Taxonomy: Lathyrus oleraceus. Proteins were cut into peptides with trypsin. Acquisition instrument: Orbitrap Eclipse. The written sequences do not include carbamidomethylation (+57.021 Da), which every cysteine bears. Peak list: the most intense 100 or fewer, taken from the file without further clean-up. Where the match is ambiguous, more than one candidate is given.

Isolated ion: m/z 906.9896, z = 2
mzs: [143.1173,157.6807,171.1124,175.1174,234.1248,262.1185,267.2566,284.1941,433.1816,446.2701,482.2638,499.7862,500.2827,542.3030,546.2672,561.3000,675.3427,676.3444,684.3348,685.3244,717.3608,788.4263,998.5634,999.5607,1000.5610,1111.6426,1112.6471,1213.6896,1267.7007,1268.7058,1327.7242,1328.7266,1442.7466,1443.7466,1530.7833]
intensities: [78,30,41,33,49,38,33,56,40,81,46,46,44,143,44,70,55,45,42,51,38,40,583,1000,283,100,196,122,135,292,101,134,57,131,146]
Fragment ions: 175.1174 is y1, 446.2701 is y4, 561.3000 is y5, 675.3427 is y6, 788.4263 is y7, 998.5634 is y9, 499.7862 is y9 2+, 1111.6426 is y10, 1327.7242 is y12, 1442.7466 is y13, 171.1124 is b2, 284.1941 is b3, 143.1173 is a2, 676.3444 is y6 isotope, 1328.7266 is y12 isotope
Possible sequences:
- GLLSDN(deam)TLPLLNDSALR (40%)
Neutral mass: 1811.965 Da